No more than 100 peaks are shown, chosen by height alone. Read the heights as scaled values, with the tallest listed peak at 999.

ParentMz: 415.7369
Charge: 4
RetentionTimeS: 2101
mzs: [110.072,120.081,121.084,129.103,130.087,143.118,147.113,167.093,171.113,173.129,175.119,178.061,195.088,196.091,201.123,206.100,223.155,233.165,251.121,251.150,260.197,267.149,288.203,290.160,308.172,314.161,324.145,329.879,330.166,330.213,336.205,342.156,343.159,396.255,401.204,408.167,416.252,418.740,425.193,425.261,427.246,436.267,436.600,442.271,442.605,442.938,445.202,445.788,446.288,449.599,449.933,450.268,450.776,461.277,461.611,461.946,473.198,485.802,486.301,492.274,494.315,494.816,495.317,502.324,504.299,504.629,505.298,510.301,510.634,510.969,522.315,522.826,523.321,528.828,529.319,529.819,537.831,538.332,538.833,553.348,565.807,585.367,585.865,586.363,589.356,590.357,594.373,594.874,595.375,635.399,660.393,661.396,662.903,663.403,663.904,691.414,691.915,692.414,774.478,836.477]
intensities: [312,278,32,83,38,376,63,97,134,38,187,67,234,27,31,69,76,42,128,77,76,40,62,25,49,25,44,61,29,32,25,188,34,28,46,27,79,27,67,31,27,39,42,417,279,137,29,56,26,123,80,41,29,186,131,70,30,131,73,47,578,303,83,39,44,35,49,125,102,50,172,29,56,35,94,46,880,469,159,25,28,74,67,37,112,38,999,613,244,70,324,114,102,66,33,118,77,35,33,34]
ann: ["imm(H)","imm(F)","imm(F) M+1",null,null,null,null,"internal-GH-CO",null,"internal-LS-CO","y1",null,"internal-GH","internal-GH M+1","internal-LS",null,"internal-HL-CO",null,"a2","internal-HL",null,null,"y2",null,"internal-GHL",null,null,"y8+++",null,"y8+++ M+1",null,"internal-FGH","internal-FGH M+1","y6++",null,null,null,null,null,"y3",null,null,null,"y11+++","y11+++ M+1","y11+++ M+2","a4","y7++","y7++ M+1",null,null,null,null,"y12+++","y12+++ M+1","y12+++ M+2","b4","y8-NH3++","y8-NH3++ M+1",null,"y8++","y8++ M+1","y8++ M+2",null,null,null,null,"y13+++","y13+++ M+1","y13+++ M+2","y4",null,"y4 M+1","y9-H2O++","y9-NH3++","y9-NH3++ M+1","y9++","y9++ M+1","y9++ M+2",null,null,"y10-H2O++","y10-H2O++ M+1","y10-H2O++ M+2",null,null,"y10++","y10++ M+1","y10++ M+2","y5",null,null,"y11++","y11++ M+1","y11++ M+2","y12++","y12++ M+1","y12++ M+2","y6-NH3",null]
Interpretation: MFGHLSPVRIPHLR
Reliability: 0.99
Other contenders: none close
Modified residues: none; Formula: C76H122N24O16S; Calculated mass: 1658.9191 Da; Mass error: -0.4 ppm; Bond coverage: 13 of 13; Order not fixed by the main ion series: none

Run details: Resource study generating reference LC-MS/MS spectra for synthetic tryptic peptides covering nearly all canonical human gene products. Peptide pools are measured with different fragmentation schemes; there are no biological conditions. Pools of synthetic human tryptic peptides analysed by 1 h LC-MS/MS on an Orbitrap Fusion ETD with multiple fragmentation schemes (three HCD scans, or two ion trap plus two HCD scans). Experimental condition: run type: standard. Fragmentation mode: HCD. Material: synthetic peptides.